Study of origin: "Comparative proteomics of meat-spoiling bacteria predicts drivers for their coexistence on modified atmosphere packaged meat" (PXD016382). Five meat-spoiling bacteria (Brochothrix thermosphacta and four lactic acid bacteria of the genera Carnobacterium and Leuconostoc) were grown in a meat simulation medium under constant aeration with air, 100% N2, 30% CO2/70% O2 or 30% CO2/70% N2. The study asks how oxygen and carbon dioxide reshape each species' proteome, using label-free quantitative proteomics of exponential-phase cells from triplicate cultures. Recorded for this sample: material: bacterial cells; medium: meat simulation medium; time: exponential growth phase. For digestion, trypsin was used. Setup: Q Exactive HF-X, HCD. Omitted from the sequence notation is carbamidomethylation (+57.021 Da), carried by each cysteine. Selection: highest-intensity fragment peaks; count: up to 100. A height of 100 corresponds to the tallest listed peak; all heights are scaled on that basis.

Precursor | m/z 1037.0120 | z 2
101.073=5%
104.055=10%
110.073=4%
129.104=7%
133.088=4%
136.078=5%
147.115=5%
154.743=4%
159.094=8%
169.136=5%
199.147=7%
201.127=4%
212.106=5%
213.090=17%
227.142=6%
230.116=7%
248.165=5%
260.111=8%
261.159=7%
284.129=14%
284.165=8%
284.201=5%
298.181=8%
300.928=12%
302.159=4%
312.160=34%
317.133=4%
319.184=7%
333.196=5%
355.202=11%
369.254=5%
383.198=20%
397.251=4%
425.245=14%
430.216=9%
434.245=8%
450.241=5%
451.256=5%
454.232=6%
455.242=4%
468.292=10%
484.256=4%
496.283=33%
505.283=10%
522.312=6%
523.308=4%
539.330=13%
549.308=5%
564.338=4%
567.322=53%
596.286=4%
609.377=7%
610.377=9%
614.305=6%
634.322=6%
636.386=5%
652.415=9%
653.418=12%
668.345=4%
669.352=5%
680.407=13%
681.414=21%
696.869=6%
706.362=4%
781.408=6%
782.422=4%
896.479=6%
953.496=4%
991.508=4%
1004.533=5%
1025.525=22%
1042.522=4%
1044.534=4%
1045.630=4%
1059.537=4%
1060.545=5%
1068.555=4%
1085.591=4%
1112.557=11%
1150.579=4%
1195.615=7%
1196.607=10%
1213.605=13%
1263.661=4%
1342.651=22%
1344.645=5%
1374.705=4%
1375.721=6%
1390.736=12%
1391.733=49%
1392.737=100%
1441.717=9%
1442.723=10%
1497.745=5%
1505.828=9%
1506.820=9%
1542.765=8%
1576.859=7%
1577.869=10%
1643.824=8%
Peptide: LGMQTTVETSPFFEAWTK [probable, 90%]
Elemental formula: C95H141N21O29S | Precursor error: +8.2 ppm | Matched intensity: 19% | Cleavages seen: 13 of 17 | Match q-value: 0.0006 | Order not fixed by the main ion series: L1-M3, P11-F13
What each peak is: 101.073 Imm-Q; 104.055 Imm-M; 129.104 y1-H2O; 147.115 y1; 159.094 Imm-W; 248.165 y2; 302.159 b3; 430.216 b4; 434.245 y3; 505.283 y4; 614.305 b6-H2O; 634.322 y5; 1025.525 y8; 1112.557 y9; 1213.605 y10; 1342.651 y11; 1441.717 y12; 1442.723 y12 13C; 1542.765 y13; 1643.824 y14
Probable co-eluting peptide: APDVLAIPVGNAGNITAYWK [z=2] - 284.129 b3; 333.196 y2; 383.198 b4; 496.283 b5; 567.322 b6; 668.345 y5; 680.407 b7; 1390.736 y13